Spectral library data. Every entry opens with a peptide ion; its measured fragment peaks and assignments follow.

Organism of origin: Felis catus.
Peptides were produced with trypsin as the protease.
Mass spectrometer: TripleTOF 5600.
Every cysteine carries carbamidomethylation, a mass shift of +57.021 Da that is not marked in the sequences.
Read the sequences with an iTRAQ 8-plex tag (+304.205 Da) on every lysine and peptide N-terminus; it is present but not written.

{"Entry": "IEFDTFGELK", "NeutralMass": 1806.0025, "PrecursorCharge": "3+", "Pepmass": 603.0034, "productMz": [451.31, 418.29, 504.30, 451.33, 305.21, 547.33, 201.18, 809.43, 564.40, 433.27, 750.46, 203.18, 758.49, 205.19, 892.47, 219.19, 730.39, 221.13, 249.12, 547.36, 221.19, 910.45, 504.32, 149.12, 519.34, 362.23, 223.20, 533.32, 143.10, 1017.55, 147.11, 694.39, 434.25, 886.46, 910.47, 547.31, 298.16, 141.10, 661.44, 866.47, 139.09, 809.39, 390.30, 910.50, 159.10, 694.41, 461.30, 145.11, 231.11, 157.10, 166.97, 693.45, 717.44, 476.30, 277.12, 217.08, 405.27, 1114.55, 758.53, 136.08, 404.28, 646.40, 882.47, 905.48], "intensity": [999, 788, 543, 535, 510, 464, 451, 431, 384, 357, 344, 325, 317, 298, 290, 265, 249, 245, 230, 218, 209, 199, 186, 184, 184, 171, 169, 165, 165, 163, 158, 155, 152, 151, 147, 144, 138, 138, 138, 138, 133, 132, 131, 126, 126, 125, 120, 119, 119, 118, 111, 111, 111, 109, 106, 105, 105, 100, 99, 98, 98, 98, 98, 94], "assignment": ["y1", "b1", "", "", "tag ion", "b2", "", "b4", "y2", "", "y4", "", "", "", "b5-H2O", "", "", "", "", "", "", "", "", "", "a2", "", "", "", "", "", "", "", "", "", "b5", "", "", "", "", "", "", "", "a1", "", "", "", "", "", "", "", "", "y3", "", "", "", "", "", "b7", "", "", "", "", "a5", ""]}
Match confidence: 99%

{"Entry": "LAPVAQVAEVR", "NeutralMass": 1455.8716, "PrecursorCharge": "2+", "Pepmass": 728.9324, "productMz": [1152.68, 1456.87, 418.29, 968.55, 1039.57, 968.53, 968.58, 1456.92, 1152.65, 1039.61, 1456.79, 489.33, 1152.62, 274.19, 489.35, 1152.71, 468.28, 305.21, 508.28, 175.12, 1040.60, 145.10, 219.19, 989.55, 1314.78, 201.18, 124.09, 772.43, 1236.63, 807.45, 139.09, 205.19, 149.12, 468.26, 390.30, 884.55, 396.22, 1238.72, 1152.57, 461.33, 958.54, 1039.65, 203.18, 650.36, 1309.72, 304.23, 1312.75, 440.29, 147.11, 1152.75, 564.82, 1236.69, 1308.79, 573.34, 581.36, 1310.81, 495.29, 695.39, 451.32, 223.21, 1312.83, 221.20, 1016.60, 1438.82], "intensity": [999, 853, 722, 613, 500, 419, 378, 372, 357, 353, 304, 298, 272, 263, 262, 240, 231, 220, 193, 186, 180, 154, 131, 125, 121, 120, 109, 99, 97, 96, 94, 93, 93, 87, 87, 87, 86, 86, 83, 83, 83, 81, 80, 79, 79, 76, 76, 74, 70, 67, 67, 67, 67, 64, 63, 63, 63, 62, 61, 57, 56, 54, 54, 52], "assignment": ["", "prec", "b1", "y9", "y10", "", "", "", "", "", "", "b2", "", "y2", "", "", "", "", "", "y1", "", "", "", "", "", "", "", "y7", "", "", "", "", "", "", "a1", "b6", "int(PVAQ)", "", "", "a2", "", "", "", "", "", "", "", "", "", "", "", "", "", "y5", "", "", "int(PVAQV)", "", "", "", "", "", "", ""]}
Match confidence: 90%